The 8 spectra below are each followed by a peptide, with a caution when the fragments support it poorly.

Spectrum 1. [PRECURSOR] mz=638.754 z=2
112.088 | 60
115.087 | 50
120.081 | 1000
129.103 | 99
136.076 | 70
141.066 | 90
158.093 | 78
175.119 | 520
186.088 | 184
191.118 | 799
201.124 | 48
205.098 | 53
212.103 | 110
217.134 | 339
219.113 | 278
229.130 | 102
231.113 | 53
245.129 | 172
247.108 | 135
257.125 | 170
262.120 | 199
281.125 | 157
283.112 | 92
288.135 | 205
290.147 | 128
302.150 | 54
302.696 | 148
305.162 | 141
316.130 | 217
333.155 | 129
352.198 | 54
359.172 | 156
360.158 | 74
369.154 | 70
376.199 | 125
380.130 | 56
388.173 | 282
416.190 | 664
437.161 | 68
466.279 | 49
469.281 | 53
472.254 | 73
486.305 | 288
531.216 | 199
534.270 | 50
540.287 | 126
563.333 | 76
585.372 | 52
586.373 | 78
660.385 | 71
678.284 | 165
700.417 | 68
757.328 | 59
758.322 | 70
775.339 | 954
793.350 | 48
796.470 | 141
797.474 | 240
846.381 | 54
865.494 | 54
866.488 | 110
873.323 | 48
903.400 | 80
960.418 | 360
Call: AFGGAPFDGS(+79.97)DR
Confidence: very high, 99%
Mods: phosphorylation on S10 | Monoisotopic mass: 1275.4921 Da | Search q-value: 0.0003
Annotation: 112.088: imm(R-NH3), 120.081: imm(F), 158.093: y1-NH3, 175.119: y1, 186.088: internal GGA, 191.118: a2, 205.098: internal FG, 217.134: internal PF-CO, 219.113: b2, 245.129: internal PF, 262.120: internal FGG, 290.147: y2, 305.162: a4, 333.155: b4, 359.172: y3-H3PO4, 360.158: internal PFD, 388.173: y7-H3PO4++, 416.190: y4-H3PO4, 437.161: y7++, 531.216: y5-H3PO4, 678.284: y6-H3PO4, 775.339: y7-H3PO4, 846.381: y8-H3PO4, 873.323: y7, 903.400: y9-H3PO4, 960.418: y10-H3PO4

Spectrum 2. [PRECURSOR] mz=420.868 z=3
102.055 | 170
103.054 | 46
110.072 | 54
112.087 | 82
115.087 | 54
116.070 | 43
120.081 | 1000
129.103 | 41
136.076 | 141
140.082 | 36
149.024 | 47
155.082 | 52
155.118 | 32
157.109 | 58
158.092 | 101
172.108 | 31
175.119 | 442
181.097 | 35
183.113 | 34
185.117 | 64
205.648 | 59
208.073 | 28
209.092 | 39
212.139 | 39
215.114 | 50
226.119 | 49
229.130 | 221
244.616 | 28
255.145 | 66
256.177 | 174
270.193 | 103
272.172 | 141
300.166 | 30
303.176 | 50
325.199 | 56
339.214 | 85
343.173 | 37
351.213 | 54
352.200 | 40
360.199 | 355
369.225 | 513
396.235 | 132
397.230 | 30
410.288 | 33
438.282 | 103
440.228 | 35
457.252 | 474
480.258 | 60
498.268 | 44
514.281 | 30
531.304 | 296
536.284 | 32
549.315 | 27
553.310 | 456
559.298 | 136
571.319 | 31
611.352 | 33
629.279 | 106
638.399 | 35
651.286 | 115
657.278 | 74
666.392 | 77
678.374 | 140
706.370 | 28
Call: RLS(+79.97)GYFPGAGR
Confidence: very high, 99%
Mods: phosphorylation on S3 | Monoisotopic mass: 1259.5812 Da | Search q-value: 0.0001
Annotation: 112.087: imm(R-NH3), 120.081: imm(F), 136.076: imm(Y), 155.082: internal PG, 157.109: y1-H2O, 158.092: y1-NH3, 175.119: y1, 215.114: y2-NH3, 226.119: internal PGA, 229.130: y5++, 270.193: b2, 303.176: y3, 339.214: b3-H3PO4, 343.173: y4-NH3, 360.199: y4, 396.235: b4-H3PO4, 440.228: y5-NH3, 457.252: y5, 559.298: b5-H3PO4, 629.279: a5, 657.278: b5, 706.370: b6-H3PO4

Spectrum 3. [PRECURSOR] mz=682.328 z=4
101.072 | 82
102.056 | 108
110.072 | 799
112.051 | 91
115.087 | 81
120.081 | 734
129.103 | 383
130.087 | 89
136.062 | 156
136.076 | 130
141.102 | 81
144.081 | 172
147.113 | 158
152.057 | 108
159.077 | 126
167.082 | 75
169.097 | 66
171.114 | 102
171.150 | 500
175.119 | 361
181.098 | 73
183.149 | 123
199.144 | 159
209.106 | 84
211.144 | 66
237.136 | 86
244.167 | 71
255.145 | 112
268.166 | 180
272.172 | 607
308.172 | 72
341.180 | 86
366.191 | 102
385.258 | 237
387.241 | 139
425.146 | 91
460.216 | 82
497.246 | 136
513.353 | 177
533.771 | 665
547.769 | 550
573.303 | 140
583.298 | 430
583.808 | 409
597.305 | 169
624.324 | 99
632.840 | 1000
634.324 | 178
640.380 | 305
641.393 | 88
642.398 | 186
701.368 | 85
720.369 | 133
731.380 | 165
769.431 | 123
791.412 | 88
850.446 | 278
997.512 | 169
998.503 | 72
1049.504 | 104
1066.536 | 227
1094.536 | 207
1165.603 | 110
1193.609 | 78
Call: SRSELFAAS(+79.97)SAVHPTTATTPPTMSAK
Confidence: low, 50%
Alternatives: SRSELFAASS(+79.97)AVHPTTATTPPTMSAK, very low, 20%; SRSELFAASSAVHPTTATT(+79.97)PPTMSAK, very low, 5%; SRSELFAASSAVHPTT(+79.97)ATTPPTMSAK, very low, 5%
Annotation under the best match: 102.056: imm(E), 110.072: imm(H), 120.081: imm(F), 129.103: y1-H2O, 130.087: y1-NH3, 147.113: y1, 308.172: internal AVH, 366.191: y7++, 425.146: internal S(+79.97)SAV, 460.216: b4, 573.303: b5, 634.324: y6, 720.369: b6, 731.380: y7, 791.412: b7

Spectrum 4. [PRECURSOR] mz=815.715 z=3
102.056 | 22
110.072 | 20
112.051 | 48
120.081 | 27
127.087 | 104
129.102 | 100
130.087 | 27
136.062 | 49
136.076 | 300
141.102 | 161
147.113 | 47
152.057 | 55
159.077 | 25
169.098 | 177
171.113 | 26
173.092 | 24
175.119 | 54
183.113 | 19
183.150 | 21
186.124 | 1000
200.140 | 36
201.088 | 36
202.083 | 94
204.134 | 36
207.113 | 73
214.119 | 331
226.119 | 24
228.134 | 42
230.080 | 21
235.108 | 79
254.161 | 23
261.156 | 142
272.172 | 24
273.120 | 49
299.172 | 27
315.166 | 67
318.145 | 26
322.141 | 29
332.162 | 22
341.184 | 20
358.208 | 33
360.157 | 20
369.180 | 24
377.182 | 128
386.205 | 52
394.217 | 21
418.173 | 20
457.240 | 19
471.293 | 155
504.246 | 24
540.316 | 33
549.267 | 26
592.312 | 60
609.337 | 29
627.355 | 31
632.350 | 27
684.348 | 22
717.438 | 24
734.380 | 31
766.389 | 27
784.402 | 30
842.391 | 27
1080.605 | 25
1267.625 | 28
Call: NVYASNLAETDAGTANKSS(+79.97)PLGGK
Confidence: moderate, 80%
Alternatives: NVYASNLAETDAGTANKS(+79.97)SPLGGK, very low, 5%
Annotation under the best match: 102.056: imm(E), 129.102: y1-H2O, 130.087: y1-NH3, 136.076: imm(Y), 147.113: y1, 159.077: internal AS, 171.113: internal LG, 173.092: internal TA, 186.124: a2, 200.140: internal NL-CO, 201.088: internal AE, 202.083: internal SN, 204.134: y2, 207.113: internal YA-CO, 214.119: b2, 228.134: internal NL, 235.108: internal YA, 261.156: y3, 273.120: internal ASN, 299.172: internal NLA, 315.166: internal SNL, 322.141: internal YAS, 360.157: b3-NH3, 377.182: b3, 386.205: internal ASNL, 471.293: y5, 540.316: y6-H3PO4, 842.391: y17++

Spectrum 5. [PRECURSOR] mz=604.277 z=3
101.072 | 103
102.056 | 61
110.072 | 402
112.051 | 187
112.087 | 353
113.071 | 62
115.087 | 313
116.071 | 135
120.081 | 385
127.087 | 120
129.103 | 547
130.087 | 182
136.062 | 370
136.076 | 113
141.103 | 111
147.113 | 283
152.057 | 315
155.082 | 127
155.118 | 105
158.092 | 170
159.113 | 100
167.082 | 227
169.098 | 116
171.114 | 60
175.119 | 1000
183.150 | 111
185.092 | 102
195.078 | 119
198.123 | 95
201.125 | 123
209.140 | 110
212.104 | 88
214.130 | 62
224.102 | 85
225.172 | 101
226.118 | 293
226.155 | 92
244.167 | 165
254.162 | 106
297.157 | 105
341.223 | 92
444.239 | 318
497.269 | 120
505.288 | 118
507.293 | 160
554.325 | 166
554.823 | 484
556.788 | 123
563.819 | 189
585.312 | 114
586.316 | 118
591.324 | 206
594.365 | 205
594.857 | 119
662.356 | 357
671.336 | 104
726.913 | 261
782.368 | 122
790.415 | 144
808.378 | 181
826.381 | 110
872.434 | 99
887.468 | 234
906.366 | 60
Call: GRPSSNSGT(+79.97)PQASSNKR
Confidence: low, 40%
Alternatives: GRPSSNS(+79.97)GTPQASSNKR, very low, 20%; GRPS(+79.97)SNSGTPQASSNKR, very low, 20%; GRPSS(+79.97)NSGTPQASSNKR, very low, 15%
Annotation under the best match: 101.072: imm(Q), 112.087: imm(R-NH3), 158.092: y1-NH3, 175.119: y1, 214.130: b2, 297.157: internal PQA, 444.239: y8++, 591.324: y5, 662.356: y6, 790.415: y7, 826.381: b9-H3PO4, 887.468: y8

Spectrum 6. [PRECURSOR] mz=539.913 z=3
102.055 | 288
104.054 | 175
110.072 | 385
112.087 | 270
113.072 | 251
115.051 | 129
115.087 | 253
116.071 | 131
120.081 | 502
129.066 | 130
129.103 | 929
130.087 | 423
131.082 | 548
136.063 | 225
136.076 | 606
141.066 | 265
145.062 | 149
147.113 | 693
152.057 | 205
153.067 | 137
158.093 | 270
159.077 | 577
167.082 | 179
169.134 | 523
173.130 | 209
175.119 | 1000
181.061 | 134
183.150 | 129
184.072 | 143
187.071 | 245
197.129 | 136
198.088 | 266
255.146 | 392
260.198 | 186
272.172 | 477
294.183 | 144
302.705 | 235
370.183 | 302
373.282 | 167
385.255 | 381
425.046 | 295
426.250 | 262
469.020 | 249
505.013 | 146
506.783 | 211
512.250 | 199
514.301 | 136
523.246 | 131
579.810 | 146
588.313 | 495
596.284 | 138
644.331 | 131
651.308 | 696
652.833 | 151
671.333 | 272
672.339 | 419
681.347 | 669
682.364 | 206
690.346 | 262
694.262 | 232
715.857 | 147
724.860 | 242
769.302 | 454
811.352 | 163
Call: ASGEYSRSS(+79.97)VELPR
Confidence: low, 55%
Alternatives: ASGEYSRS(+79.97)SVELPR, very low, 30%; ASGEYS(+79.97)RSSVELPR, very low, 10%
Annotation under the best match: 102.055: imm(E), 112.087: imm(R-NH3), 131.082: a2, 136.076: imm(Y), 141.066: b2-H2O, 158.093: y1-NH3, 159.077: b2, 175.119: y1, 198.088: b3-H2O, 255.146: y2-NH3, 272.172: y2, 385.255: y3, 506.783: y9-H3PO4++, 512.250: y8++, 514.301: y4, 588.313: y10-H3PO4++, 652.833: y11-H3PO4++, 681.347: y12-H3PO4++, 724.860: y13-H3PO4++

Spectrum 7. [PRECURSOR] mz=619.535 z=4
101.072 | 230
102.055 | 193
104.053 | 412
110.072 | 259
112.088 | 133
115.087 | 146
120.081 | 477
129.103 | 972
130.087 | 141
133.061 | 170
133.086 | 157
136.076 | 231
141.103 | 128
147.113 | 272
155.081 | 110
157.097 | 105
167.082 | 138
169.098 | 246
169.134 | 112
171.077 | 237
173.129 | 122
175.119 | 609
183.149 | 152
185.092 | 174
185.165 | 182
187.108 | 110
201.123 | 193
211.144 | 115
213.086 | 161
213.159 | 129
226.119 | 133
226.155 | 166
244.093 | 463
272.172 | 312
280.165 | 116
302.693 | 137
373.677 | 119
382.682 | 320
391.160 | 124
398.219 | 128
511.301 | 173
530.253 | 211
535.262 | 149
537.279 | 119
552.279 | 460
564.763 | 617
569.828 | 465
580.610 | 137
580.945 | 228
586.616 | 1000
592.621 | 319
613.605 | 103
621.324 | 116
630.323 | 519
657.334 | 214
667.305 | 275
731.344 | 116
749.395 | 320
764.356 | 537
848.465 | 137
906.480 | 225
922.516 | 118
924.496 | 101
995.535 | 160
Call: RASTIQS(+79.97)PVKDTSEMPDTFER
Confidence: low, 40%
Alternatives: RAS(+79.97)TIQSPVKDTSEMPDTFER, very low, 30%; RAST(+79.97)IQSPVKDTSEMPDTFER, very low, 15%
Annotation under the best match: 101.072: imm(Q), 102.055: imm(E), 104.053: imm(M), 112.088: imm(R-NH3), 120.081: imm(F), 175.119: y1, 226.119: y3++, 373.677: y6-H2O++, 382.682: y6++, 398.219: b4-H2O, 511.301: b5-H2O, 552.279: y4, 667.305: y5, 764.356: y6, 922.516: b9-H3PO4

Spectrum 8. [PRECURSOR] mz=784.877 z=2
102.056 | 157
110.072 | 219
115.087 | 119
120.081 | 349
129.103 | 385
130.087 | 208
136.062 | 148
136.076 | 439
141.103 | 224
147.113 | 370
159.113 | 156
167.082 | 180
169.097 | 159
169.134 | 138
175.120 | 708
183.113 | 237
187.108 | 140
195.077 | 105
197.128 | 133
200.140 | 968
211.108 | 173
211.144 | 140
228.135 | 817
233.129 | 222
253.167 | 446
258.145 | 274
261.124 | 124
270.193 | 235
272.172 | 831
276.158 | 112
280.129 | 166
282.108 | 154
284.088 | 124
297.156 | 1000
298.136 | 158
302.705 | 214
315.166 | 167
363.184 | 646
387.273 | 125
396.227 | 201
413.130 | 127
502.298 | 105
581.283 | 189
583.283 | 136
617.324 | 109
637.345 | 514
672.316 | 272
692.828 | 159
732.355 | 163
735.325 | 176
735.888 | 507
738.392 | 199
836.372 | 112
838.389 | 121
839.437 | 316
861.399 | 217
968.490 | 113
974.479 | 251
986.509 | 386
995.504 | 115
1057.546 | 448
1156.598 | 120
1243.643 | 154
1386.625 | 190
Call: NLSVAFTTPQAS(+79.97)PR
Confidence: very high, 99%
Mods: phosphorylation on S12 | Monoisotopic mass: 1567.7396 Da | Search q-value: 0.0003
Annotation: 120.081: imm(F), 159.113: internal SV-CO, 169.097: internal SV-H2O, 175.120: y1, 187.108: internal SV, 200.140: a2, 211.108: b2-NH3, 228.135: b2, 258.145: internal SVA, 272.172: y2, 297.156: b3-H2O, 298.136: b3-NH3, 315.166: b3, 396.227: b4-H2O, 637.345: y6-H3PO4, 735.325: y6, 735.888: p-H3PO4++, 738.392: y7-H3PO4, 836.372: y7, 839.437: y8-H3PO4, 986.509: y9-H3PO4, 1057.546: y10-H3PO4, 1156.598: y11-H3PO4, 1243.643: y12-H3PO4

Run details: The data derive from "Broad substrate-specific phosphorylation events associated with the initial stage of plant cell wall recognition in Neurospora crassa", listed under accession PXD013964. Taxonomy: Neurospora crassa. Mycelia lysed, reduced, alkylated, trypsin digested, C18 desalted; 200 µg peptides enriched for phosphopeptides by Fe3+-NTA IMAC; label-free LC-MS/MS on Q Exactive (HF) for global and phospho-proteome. Peptides were produced with trypsin as the protease.